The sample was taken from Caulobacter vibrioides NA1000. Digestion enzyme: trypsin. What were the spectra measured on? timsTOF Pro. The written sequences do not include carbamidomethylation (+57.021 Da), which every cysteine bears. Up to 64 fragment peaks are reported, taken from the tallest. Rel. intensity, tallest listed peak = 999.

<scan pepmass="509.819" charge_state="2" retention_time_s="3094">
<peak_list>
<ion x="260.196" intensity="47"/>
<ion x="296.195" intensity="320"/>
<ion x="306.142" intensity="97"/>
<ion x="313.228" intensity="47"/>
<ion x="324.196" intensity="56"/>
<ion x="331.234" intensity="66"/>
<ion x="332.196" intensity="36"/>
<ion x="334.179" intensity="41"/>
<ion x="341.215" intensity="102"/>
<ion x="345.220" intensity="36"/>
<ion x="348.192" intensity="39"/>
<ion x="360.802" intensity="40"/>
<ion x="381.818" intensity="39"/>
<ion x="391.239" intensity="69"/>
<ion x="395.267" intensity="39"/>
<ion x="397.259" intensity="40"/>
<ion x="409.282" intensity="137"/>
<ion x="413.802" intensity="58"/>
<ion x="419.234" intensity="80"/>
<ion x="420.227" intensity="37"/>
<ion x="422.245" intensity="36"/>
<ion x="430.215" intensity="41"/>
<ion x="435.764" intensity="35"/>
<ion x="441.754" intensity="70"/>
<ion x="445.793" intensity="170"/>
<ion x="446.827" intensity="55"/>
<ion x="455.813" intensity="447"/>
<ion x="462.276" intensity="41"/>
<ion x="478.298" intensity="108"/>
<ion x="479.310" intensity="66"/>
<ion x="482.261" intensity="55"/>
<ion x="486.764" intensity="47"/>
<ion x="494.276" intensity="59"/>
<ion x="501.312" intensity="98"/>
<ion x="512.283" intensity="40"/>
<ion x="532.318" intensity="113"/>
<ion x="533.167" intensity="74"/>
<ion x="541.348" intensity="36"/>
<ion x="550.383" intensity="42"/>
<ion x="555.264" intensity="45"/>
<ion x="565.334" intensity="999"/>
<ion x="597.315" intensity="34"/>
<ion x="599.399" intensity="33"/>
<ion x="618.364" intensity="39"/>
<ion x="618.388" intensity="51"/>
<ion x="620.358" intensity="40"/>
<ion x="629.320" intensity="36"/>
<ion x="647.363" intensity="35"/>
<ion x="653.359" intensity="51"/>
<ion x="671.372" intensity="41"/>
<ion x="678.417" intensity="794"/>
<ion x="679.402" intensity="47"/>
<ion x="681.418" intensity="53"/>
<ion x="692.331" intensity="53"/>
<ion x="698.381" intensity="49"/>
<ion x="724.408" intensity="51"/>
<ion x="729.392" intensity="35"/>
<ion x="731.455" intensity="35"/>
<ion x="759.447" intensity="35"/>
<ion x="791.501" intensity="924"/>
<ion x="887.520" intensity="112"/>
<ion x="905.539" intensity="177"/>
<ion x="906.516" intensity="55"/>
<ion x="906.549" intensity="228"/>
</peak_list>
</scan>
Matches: {"LNLLSFAIK": 0.65, "LNLISFAIK": 0.30}
Neutral mass: 1017.623 Da
Interpreted peaks under the best match:
260.196: y2 +IK
331.234: y3 +A
478.298: y4 +F
565.334: y5 +S
678.417: y6 +L
791.501: y7 +L
905.539: y8 +N
341.215: b3 +LNL
759.447: b7
887.520: y8-H2O
324.196: b3-NH3
671.372: b6-NH3
313.228: a3
501.312: prec-NH3^2
306.142: internal SFA
332.196: internal FAI
348.192: internal LSF